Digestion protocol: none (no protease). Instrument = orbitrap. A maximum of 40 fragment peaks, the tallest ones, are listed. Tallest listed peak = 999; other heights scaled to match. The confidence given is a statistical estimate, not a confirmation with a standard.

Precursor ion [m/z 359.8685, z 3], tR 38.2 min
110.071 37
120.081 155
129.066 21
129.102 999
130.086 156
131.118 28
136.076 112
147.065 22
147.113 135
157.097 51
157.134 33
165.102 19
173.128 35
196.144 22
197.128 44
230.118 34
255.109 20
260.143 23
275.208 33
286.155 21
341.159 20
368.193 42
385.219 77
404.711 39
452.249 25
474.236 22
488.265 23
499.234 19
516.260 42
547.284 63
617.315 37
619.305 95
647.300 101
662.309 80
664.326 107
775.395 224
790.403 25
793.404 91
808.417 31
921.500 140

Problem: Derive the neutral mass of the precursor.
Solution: It is 1076.584 Da, since (m/z − 1.00728) × 3 gives that value.

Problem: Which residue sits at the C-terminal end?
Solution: That is lysine (K).

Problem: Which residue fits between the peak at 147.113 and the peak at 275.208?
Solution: For a gap of 128.095, the match is lysine (K), with residue mass 128.095.

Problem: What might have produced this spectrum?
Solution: GVLDRMMKK (prob. 98%)

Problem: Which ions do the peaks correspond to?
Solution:
* 129.10 = a2
* 130.09 = y1-NH3
* 921.50 = y7
* 147.11 = y1
* 385.22 = int(LDR)
* 547.28 = int(RMMK)
* 157.10 = b2
* 516.26 = int(LDRM)
* 404.71 = y6++
* 275.21 = y2
* 808.42 = y6
* 790.40 = y6-H2O
* 452.25 = y7-H2O++
* 260.14 = int(MK)

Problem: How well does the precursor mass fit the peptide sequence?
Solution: The m/z should be 359.8684 in theory, so the error is +0.2 ppm.